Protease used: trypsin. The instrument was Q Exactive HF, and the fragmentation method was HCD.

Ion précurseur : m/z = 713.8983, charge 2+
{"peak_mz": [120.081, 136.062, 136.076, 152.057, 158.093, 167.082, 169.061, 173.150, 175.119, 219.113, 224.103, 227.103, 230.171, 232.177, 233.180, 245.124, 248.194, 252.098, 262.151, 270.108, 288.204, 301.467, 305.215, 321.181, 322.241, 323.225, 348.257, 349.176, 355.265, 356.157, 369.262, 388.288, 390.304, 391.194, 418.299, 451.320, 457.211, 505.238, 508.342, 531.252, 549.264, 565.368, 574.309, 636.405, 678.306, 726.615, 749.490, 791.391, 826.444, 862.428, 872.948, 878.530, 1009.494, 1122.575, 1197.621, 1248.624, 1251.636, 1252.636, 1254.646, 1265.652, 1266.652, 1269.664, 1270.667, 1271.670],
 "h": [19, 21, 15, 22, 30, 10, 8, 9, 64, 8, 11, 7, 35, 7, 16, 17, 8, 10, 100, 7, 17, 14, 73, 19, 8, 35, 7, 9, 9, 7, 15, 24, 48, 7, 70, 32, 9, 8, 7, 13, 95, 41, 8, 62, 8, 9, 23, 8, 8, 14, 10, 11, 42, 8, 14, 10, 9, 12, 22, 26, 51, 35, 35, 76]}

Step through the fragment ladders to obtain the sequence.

The precursor m/z of 713.8983 at charge 2+ translates to a neutral mass of 1425.782 Da.

We read the y series from the C-terminus, starting from water plus a proton (19.018):
y1 175.119: +156.101 = R
y2 262.151: +87.032 = S
y3 391.194: +129.043 = E
y5 549.264: +158.070 = perhaps A + S, or G + T (order unknown)
y6 678.306: +129.042 = E
y7 791.391: +113.085 = L/I
y8 862.428: +71.037 = A
y9 1009.494: +147.066 = F
Difference between MH+ and the last y ion: 417.30 = L/I with the terminal +304.21

Stepping through the b ions from the N-terminus, beginning from a proton (1.007):
b1 418.299: +417.292 = L/I with the terminal +304.21
b2 565.368: +147.069 = F
b3 636.405: +71.037 = A
b4 749.490: +113.085 = L/I
b5 878.530: +129.040 = E

These singly charged ions give only part of the sequence: [TMTpro]-LFALE[158.070]ESR. L = Leu or Ile.

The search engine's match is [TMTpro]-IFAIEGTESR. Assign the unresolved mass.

- GT: calculated 158.069, observed 158.070
Peptide mass: 1425.779 Da (calculated).

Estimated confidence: 0.99
Annotation:
120.081: immonium F
158.093: y1-NH3
175.119: y1
219.113: internal FA
245.124: y2-NH3
262.151: y2
305.215: intact tag
390.304: a1
391.194: y3
418.299: b1
531.252: y5-H2O
549.264: y5
565.368: b2
636.405: b3
678.306: y6
749.490: b4
791.391: y7
862.428: y8
878.530: b5
1009.494: y9